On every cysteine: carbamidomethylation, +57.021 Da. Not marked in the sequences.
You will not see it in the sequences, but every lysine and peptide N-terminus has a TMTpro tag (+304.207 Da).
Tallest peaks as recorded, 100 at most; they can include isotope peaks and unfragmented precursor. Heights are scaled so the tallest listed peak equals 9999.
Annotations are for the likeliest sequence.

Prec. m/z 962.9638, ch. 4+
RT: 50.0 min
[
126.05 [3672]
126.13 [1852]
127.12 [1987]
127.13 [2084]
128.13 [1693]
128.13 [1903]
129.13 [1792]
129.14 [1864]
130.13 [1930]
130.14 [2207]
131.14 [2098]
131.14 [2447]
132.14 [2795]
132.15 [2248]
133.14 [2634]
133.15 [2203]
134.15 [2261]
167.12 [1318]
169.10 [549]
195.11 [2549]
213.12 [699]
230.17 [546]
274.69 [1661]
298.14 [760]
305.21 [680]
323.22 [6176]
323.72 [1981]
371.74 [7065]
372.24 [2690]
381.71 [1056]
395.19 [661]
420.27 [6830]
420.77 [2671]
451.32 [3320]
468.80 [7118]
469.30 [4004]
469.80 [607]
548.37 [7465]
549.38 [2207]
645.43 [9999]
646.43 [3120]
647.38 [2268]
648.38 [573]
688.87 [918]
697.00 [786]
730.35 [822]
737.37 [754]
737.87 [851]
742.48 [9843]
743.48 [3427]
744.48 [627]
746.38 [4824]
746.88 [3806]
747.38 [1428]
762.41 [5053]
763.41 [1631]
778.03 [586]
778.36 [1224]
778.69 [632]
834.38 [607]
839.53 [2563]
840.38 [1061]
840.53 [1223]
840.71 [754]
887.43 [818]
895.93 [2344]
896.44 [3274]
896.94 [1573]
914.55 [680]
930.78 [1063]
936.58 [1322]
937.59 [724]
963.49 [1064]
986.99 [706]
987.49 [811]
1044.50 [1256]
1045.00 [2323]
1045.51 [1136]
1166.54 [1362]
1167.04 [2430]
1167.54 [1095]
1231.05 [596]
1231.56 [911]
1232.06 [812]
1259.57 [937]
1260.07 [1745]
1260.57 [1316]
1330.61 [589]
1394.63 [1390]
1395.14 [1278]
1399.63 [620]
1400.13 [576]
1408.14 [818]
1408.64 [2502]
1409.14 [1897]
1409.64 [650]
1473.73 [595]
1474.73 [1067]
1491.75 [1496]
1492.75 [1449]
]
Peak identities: y1 = 451.32; y2 = 548.37; y2^2 = 274.69; y3 = 645.43; y3^2 = 323.22; y4 = 742.48; y4^2 = 371.74; y5 = 839.53; y5^2 = 420.27; y6 = 936.58; y6^2 = 468.80; b3 = 647.38; b4 = 762.41; b4^2 = 381.71; b9^2 = 688.87; b10 = 1491.75; b10^2 = 746.38; b10-H2O = 1473.73; b10-NH3 = 1474.73; b10-H2O^2 = 737.37; b10-NH3^2 = 737.87; b15-H3PO4^2 = 986.99; b16-H3PO4^2 = 1044.50; b18-H3PO4^2 = 1166.54; b19-H3PO4^2 = 1231.05; b20-H3PO4^2 = 1259.57; b23-H3PO4^2 = 1408.14; int. PP-CO = 167.12; int. PA = 169.10; int. PP = 195.11; int. PAE = 298.14; int. PAEP = 395.19; whole tag = 305.21; tag reporter = 126.13; tag reporter = 127.12; tag reporter = 127.13; tag reporter = 128.13; tag reporter = 128.13; tag reporter = 129.13; tag reporter = 129.14; tag reporter = 130.13; tag reporter = 130.14; tag reporter = 131.14; tag reporter = 131.14; tag reporter = 132.14; tag reporter = 132.15; tag reporter = 133.14; tag reporter = 133.15; tag reporter = 134.15; y3^2+i = 323.72; y4^2+i = 372.24; y5^2+i = 420.77; y6^2+i = 469.30; y6^2+2i = 469.80; y2+i = 549.38; y3+i = 646.43; b3+i = 648.38; y4+i = 743.48; y4+2i = 744.48; b10^2+i = 746.88; b10^2+2i = 747.38; b4+i = 763.41; y5+i = 840.53; y6+i = 937.59; b15-H3PO4^2+i = 987.49; b16-H3PO4^2+i = 1045.00; b16-H3PO4^2+2i = 1045.51; b18-H3PO4^2+i = 1167.04; b18-H3PO4^2+2i = 1167.54; b19-H3PO4^2+i = 1231.56; b19-H3PO4^2+2i = 1232.06; b20-H3PO4^2+i = 1260.07; b20-H3PO4^2+2i = 1260.57; b23-H3PO4^2+i = 1408.64; b23-H3PO4^2+2i = 1409.14; b23-H3PO4^2+3i = 1409.64; b10+i = 1492.75
Top candidate: RADDFPVRDDPS[Phospho]DVTDEDEGPAEPPPPPK
How sure: leaning
Not ruled out: RADDFPVRDDPSDVT[Phospho]DEDEGPAEPPPPPK (doubtful)

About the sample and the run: The sample was prepared from Homo sapiens. CSK lysis, reduction/alkylation, LysC/trypsin digestion, TMTpro 16plex labelling, pooling, high pH reversed-phase fractionation, Fe-NTA phosphopeptide enrichment; nanoLC on Aurora C18, 100 min gradient, Orbitrap Exploris 480 turboTMTpro, HCD. Experimental condition: strain: HEC-50B; material: cells; time: 12 days culture; extract: phosphopeptides (Fe-NTA enrichment); mixed conditions: wild type and MAPK14 knockout, 2D monolayer and 3D spheroid; fraction: 4. Enzyme used for proteolysis: trypsin. Data were collected with HCD fragmentation on Orbitrap Exploris 480.